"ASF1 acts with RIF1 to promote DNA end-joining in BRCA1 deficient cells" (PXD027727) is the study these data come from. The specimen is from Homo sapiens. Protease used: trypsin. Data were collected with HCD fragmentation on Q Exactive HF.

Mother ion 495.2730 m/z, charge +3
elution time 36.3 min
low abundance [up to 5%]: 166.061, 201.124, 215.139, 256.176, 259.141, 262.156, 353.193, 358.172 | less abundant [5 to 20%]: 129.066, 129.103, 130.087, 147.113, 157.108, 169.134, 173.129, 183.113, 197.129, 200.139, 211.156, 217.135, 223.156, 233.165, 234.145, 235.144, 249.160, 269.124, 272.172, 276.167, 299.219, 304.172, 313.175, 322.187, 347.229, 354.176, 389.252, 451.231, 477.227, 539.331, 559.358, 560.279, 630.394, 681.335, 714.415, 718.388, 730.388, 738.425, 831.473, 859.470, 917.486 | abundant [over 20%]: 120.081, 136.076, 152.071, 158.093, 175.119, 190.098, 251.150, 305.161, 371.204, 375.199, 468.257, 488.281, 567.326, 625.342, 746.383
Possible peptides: no peptide assigned